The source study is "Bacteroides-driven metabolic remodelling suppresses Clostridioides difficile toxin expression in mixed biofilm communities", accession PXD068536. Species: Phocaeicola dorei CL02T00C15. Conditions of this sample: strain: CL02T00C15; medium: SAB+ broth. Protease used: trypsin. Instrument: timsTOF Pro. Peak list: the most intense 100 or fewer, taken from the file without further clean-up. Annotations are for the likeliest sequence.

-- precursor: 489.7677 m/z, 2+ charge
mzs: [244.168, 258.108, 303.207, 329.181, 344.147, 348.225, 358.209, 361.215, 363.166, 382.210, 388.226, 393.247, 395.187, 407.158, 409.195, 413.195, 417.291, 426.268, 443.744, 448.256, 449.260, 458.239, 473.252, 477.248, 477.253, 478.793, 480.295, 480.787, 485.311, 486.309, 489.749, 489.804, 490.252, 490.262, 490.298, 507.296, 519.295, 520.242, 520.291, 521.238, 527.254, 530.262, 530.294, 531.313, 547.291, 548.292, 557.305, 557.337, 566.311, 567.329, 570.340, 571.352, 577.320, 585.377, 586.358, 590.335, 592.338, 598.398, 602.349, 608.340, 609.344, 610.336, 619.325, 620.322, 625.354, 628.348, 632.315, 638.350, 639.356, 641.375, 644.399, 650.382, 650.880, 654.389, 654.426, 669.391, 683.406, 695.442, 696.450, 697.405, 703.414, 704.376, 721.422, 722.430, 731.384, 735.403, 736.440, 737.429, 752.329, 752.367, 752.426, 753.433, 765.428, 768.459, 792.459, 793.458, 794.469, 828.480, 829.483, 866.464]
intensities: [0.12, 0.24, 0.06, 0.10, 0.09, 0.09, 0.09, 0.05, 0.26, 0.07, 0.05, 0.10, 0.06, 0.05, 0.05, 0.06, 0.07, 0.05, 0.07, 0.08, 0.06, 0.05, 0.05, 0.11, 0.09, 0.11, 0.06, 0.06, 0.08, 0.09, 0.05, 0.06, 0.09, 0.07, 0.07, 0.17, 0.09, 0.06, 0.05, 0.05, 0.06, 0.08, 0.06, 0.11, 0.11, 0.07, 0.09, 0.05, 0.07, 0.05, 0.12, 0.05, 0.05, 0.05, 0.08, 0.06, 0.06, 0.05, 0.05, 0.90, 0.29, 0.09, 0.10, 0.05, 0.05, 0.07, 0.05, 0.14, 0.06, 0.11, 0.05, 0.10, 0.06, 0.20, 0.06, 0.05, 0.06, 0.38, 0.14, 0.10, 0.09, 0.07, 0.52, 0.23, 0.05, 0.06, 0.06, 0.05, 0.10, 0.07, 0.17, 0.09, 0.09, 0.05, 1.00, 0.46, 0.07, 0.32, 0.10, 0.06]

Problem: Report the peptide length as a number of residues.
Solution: 9 residues.

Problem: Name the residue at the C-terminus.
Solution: Lysine, i.e. K.

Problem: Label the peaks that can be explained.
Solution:
393.25 → y(3) +FVK
507.30 → y(4) +N
608.34 → y(5) +T
721.42 → y(6) +L
361.22 → y(6)++
792.46 → y(7) +A
258.11 → b(3) +GEA
703.41 → y(6)-H2O
329.18 → internal LTN
363.17 → internal TNF
609.34 → y(5) iso1
722.43 → y(6) iso1
793.46 → y(7) iso1
794.47 → y(7) iso2

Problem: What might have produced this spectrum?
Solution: GEALTNFVK
Estimated confidence: 99%
Alternatives: none

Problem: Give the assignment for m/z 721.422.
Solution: m/z 721.422 is assigned as y(6), that is, the last 6 residues (LTNFVK), charge 1+.

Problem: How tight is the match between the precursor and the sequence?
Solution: +2.7 ppm, based on a calculated m/z of 489.7664.

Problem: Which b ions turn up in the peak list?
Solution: b3.